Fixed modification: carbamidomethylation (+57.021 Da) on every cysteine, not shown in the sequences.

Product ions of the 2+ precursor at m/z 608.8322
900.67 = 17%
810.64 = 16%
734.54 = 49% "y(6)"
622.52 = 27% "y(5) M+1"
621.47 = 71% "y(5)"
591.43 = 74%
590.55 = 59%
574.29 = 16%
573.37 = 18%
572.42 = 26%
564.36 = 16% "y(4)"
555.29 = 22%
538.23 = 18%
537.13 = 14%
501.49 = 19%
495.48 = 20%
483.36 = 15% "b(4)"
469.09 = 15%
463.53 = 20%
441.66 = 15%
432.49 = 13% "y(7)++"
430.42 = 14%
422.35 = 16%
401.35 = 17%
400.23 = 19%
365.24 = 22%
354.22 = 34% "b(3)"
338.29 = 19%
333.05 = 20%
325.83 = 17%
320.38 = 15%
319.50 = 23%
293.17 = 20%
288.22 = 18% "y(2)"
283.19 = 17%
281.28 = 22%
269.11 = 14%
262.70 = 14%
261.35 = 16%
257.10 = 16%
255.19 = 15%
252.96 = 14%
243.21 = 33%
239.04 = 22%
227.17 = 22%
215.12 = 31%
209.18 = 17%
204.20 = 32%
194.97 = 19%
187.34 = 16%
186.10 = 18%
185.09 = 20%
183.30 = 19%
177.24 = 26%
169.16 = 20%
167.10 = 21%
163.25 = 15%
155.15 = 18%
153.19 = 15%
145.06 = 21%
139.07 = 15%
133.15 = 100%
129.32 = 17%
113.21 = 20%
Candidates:
1) (pyro)-QELELGYIIR (90%)
Chemical formula: C56H89N13O17; Mass error: -0.1 ppm; Explained intensity: 16%; Bonds covered: 5 of 9; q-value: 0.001; Observed mass: 1215.650 Da; Order not fixed by the main ion series: Q1-L3, Y7-I8, I9-R10

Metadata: Proteolysis: trypsin. The technique used to fragment the peptides was HCD. Fragment masses are of low resolution, good to about 0.5 m/z.